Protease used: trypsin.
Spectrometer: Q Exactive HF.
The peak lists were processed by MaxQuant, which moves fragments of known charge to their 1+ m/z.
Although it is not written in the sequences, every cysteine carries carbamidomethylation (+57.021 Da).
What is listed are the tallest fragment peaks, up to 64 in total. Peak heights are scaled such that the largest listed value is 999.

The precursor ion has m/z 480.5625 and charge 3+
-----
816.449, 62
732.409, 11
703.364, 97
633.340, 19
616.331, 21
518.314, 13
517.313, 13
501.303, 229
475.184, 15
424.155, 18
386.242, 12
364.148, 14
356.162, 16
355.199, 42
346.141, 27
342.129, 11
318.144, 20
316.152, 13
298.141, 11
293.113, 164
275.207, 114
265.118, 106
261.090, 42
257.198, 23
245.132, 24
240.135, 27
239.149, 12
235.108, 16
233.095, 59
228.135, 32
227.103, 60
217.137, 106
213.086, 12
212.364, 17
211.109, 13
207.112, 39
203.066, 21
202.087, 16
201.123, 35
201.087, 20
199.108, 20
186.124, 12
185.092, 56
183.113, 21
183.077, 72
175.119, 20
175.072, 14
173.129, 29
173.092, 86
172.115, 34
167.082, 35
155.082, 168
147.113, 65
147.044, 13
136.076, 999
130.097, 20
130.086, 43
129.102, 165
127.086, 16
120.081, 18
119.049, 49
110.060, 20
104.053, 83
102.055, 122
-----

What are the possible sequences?
#1 EAYEMLSDPEKK	99%

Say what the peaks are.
{"a1": 102.055, "M immonium": 104.053, "y1-H2O": 129.102, "y1-NH3": 130.086, "Y immonium": 136.076, "y1": 147.113, "a2": 173.092, "int LS-CO": 173.129, "int SD-CO": 175.072, "b2-H2O": 183.077, "int LS-H2O": 183.113, "int DP-CO": 185.092, "int PE-CO": 199.108, "b2": 201.087, "int LS": 201.123, "int SD": 203.066, "int AY-CO": 207.112, "int DP": 213.086, "int ML-CO": 217.137, "int PE": 227.103, "int EM-CO": 233.095, "int AY": 235.108, "int ML": 245.132, "y2-H2O": 257.198, "int EM": 261.090, "int YE-CO": 265.118, "y2": 275.207, "int YE": 293.113, "int LSD-H2O": 298.141, "int LSD": 316.152, "int DPE": 342.129, "b3-H2O": 346.141, "int PEK": 355.199, "b3": 364.148, "y3-H2O": 386.242, "int YEM": 424.155, "b4-H2O": 475.184, "y4": 501.303, "y5": 616.331, "y6": 703.364, "y7": 816.449}

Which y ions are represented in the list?
y1, y2, y4, y5, y6 and y7.

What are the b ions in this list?
b2 and b3.

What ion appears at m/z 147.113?
The signal at m/z 147.113 is annotated y1: the last residue (K), charge 1+.

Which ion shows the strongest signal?
The peak at m/z 136.076 belongs to Y immonium, i.e. the immonium ion of tyrosine.